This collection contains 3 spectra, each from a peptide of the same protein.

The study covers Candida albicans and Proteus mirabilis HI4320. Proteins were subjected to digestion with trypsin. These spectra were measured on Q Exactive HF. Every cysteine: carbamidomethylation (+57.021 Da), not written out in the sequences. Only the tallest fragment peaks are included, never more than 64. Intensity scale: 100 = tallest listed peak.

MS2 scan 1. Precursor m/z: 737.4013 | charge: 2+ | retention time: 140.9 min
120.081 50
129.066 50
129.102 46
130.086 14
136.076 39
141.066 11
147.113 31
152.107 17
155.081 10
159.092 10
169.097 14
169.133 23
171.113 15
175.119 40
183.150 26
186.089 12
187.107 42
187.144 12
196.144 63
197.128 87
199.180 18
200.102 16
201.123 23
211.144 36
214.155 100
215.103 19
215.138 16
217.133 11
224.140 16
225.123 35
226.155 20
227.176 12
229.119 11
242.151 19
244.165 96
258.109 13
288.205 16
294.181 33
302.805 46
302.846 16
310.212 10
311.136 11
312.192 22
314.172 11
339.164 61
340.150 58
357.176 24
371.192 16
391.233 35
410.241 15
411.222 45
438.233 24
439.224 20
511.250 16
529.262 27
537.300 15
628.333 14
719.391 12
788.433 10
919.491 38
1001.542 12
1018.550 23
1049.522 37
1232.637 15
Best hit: QIDVVSLEQAFPK
Confidence in the match: 0.99
Runners-up: nothing close
Annotated peaks:
120.081 50 immonium F
129.066 50 none
129.102 46 y1-H2O
130.086 14 y1-NH3
136.076 39 none
141.066 11 none
147.113 31 y1
152.107 17 none
155.081 10 none
159.092 10 none
169.097 14 none
169.133 23 none
171.113 15 none
175.119 40 none
183.150 26 none
186.089 12 none
187.107 42 none
187.144 12 none
196.144 63 none
197.128 87 none
199.180 18 none
200.102 16 none
201.123 23 none
211.144 36 none
214.155 100 a2
215.103 19 none
215.138 16 none
217.133 11 none
224.140 16 b2-H2O
225.123 35 b2-NH3
226.155 20 y2-H2O
227.176 12 none
229.119 11 none
242.151 19 b2
244.165 96 y2
258.109 13 none
288.205 16 none
294.181 33 none
302.805 46 none
302.846 16 none
310.212 10 none
311.136 11 none
312.192 22 none
314.172 11 int(DVV)
339.164 61 b3-H2O
340.150 58 b3-NH3
357.176 24 b3
371.192 16 int(LEQ)
391.233 35 y3
410.241 15 none
411.222 45 none
438.233 24 b4-H2O
439.224 20 b4-NH3
511.250 16 none
529.262 27 none
537.300 15 b5-H2O
628.333 14 none
719.391 12 none
788.433 10 none
919.491 38 y8
1001.542 12 y9-NH3
1018.550 23 y9
1049.522 37 none
1232.637 15 y11

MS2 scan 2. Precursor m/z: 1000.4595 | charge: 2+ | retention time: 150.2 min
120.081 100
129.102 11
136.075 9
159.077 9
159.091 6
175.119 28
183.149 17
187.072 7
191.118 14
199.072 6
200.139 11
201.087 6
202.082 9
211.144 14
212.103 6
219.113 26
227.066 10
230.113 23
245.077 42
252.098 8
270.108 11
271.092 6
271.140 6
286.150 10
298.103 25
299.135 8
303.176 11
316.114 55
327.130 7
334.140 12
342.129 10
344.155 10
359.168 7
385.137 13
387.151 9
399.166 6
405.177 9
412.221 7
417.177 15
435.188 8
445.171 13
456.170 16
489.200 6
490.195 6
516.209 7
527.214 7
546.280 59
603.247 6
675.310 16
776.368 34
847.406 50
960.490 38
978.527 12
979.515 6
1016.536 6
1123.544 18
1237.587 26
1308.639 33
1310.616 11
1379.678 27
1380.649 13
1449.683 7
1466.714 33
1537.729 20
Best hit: EDAFASAANYLATEGWQR
Confidence in the match: 0.99
Runners-up: nothing close
Annotated peaks:
120.081 100 immonium F
129.102 11 none
136.075 9 immonium Y
159.077 9 int(AS)
159.091 6 immonium W
175.119 28 y1
183.149 17 none
187.072 7 int(DA)
191.118 14 int(AF-CO)
199.072 6 none
200.139 11 none
201.087 6 none
202.082 9 none
211.144 14 none
212.103 6 int(ASA-H2O)
219.113 26 int(AF)
227.066 10 b2-H2O
230.113 23 int(ASA)
245.077 42 b2
252.098 8 none
270.108 11 none
271.092 6 none
271.140 6 none
286.150 10 y2-NH3
298.103 25 b3-H2O
299.135 8 none
303.176 11 y2
316.114 55 b3
327.130 7 none
334.140 12 int(DAF)
342.129 10 none
344.155 10 int(SAAN)
359.168 7 none
385.137 13 none
387.151 9 none
399.166 6 none
405.177 9 int(DAFA)
412.221 7 none
417.177 15 none
435.188 8 none
445.171 13 b4-H2O
456.170 16 none
489.200 6 none
490.195 6 none
516.209 7 b5-H2O
527.214 7 none
546.280 59 y4
603.247 6 b6-H2O
675.310 16 y5
776.368 34 y6
847.406 50 y7
960.490 38 y8
978.527 12 none
979.515 6 none
1016.536 6 none
1123.544 18 y9
1237.587 26 y10
1308.639 33 y11
1310.616 11 none
1379.678 27 y12
1380.649 13 none
1449.683 7 y13-NH3
1466.714 33 y13
1537.729 20 y14

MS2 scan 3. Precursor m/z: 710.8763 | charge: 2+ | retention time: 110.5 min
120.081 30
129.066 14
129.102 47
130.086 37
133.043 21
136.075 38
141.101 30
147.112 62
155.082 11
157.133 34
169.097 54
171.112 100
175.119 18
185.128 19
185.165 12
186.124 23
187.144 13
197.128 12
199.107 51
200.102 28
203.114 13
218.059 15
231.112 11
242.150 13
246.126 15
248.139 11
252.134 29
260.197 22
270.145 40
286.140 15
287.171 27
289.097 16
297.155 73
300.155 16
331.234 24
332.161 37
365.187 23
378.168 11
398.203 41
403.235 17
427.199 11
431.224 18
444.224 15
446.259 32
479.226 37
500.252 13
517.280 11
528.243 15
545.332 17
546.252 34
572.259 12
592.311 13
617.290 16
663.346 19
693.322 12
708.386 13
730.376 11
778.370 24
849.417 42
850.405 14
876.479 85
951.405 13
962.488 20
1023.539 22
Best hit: TPAQFPAYVDALK
Confidence in the match: 0.99
Runners-up: nothing close
Annotated peaks:
120.081 30 immonium F
129.066 14 none
129.102 47 y1-H2O
130.086 37 y1-NH3
133.043 21 none
136.075 38 immonium Y
141.101 30 int(PA-CO)
147.112 62 y1
155.082 11 none
157.133 34 int(AL-CO)
169.097 54 int(PA)
171.112 100 a2
175.119 18 none
185.128 19 int(AL)
185.165 12 none
186.124 23 none
187.144 13 none
197.128 12 none
199.107 51 b2
200.102 28 int(AQ)
203.114 13 none
218.059 15 none
231.112 11 none
242.150 13 a3
246.126 15 none
248.139 11 none
252.134 29 b3-H2O
260.197 22 y2
270.145 40 b3
286.140 15 int(VDA)
287.171 27 none
289.097 16 none
297.155 73 int(PAQ)
300.155 16 int(DAL)
331.234 24 y3
332.161 37 int(PAY)
365.187 23 none
378.168 11 int(YVD)
398.203 41 b4
403.235 17 none
427.199 11 none
431.224 18 none
444.224 15 int(PAQF)
446.259 32 y4
479.226 37 none
500.252 13 none
517.280 11 none
528.243 15 b5-NH3
545.332 17 y5
546.252 34 int(PAYVD)
572.259 12 none
592.311 13 none
617.290 16 int(PAYVDA)
663.346 19 none
693.322 12 none
708.386 13 y6
730.376 11 none
778.370 24 none
849.417 42 none
850.405 14 none
876.479 85 y8
951.405 13 none
962.488 20 none
1023.539 22 y9
Likely also present: LGAGCLADAINSMK, 2+, precursor 710.85. Ions: y3 365.19, y4 479.23, y5 592.31, y6 663.35, y7 778.37, y8 849.42

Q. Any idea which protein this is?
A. Lipoprotein (PMI1172, B4EVV9, Proteus mirabilis).

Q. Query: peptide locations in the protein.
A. QIDVVSLEQAFPK (49-61), TPAQFPAYVDALK (65-77), EDAFASAANYLATEGWQR (254-271).

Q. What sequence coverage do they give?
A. Sequence coverage is 12% (44 of 375 residues).